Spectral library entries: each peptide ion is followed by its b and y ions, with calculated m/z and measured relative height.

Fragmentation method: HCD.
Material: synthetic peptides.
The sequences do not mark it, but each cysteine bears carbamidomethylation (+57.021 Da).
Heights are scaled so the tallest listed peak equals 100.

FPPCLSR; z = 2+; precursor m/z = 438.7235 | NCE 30
175.119 (6) y1
245.128 (10) b2
262.151 (1) y2
316.663 (17) y5(2+)
365.189 (65) y6(2+)
375.235 (2) y3
535.266 (7) y4
615.296 (4) b5
632.318 (100) y5
729.371 (6) y6

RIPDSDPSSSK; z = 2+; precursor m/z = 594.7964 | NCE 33
147.113 (8) y1
234.145 (12) y2
270.192 (4) b2
285.156 (1) b5(2+)
321.177 (10) y3
342.669 (1) b6(2+)
391.196 (2) b7(2+)
408.209 (4) y4
434.712 (1) b8(2+)
460.204 (2) y9(2+)
482.272 (14) b4
505.262 (63) y5
569.304 (2) b5
620.289 (1) y6
684.331 (100) b6
707.321 (5) y7
781.384 (1) b7
822.348 (1) y8
868.416 (7) b8
919.400 (4) y9
955.448 (6) b9
1032.484 (1) y10
1042.480 (5) b10

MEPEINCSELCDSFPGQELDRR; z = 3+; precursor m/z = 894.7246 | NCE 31
166.114 (13) y2(2+)
175.119 (18) y1
261.090 (20) b2
331.220 (22) y2
602.807 (29) y10(2+)
740.336 (7) y12(2+)
796.878 (15) y13(2+)
861.399 (10) y14(2+)
873.454 (9) y7
904.915 (22) y15(2+)
984.931 (37) y16(2+)
1041.952 (87) y17(2+)
1098.494 (100) y18(2+)
1163.015 (28) y19(2+)
1204.607 (13) y10
1211.542 (81) y20(2+)

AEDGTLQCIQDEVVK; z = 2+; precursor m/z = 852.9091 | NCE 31
147.113 (22) y1
201.087 (21) b2
246.181 (23) y2
316.114 (11) b3
345.250 (9) y3
373.135 (8) b4
474.183 (12) b5
474.292 (15) y4
587.267 (9) b6
589.319 (23) y5
616.321 (7) y10(2+)
715.326 (7) b7
717.378 (38) y6
752.869 (3) y13(2+)
830.462 (35) y7
875.356 (7) b8
988.440 (3) b9
990.492 (100) y8
1118.551 (82) y9
1231.635 (51) y10
1332.683 (9) y11
1389.704 (10) y12
1504.731 (9) y13